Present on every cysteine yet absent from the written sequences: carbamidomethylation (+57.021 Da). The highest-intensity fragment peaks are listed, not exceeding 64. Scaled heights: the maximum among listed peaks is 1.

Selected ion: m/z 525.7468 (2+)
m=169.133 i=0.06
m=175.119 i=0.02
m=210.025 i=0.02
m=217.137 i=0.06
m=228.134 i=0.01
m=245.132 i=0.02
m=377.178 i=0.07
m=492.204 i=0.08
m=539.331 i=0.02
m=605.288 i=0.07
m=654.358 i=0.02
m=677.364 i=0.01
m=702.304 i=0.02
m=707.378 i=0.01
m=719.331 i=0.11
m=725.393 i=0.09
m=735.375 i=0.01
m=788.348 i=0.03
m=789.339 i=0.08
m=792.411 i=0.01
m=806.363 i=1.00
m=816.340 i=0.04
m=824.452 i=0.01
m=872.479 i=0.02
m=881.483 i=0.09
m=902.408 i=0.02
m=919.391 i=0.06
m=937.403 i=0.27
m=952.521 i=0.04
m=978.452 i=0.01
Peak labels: 175.119 = y1, 217.137 = a2, 228.134 = int NL, 245.132 = b2, 377.178 = y3, 492.204 = y4, 605.288 = y5, 702.304 = y6-NH3, 719.331 = y6, 788.348 = y7-H2O, 789.339 = y7-NH3, 806.363 = y7, 919.391 = y8-H2O, 937.403 = y8
ID: LMSNLDSN[Deamidated]R, probability 98%
Mods: deamidation on N8; Elemental formula: C41H71N13O17S; Monoisotopic mass: 1049.4812 Da; Matched intensity: 79%; Neutral mass: 1049.479 Da

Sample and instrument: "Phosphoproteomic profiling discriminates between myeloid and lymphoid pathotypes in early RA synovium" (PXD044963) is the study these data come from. The sample comes from Homo sapiens. Sample conditions: material: synovial tissue biopsy; clinical group: rheumatoid arthritis, lymphoid pathotype; treatment: none (treatment-naive); extract: total proteome. The proteins had been digested by trypsin. The experiment used Q Exactive as its mass spectrometer.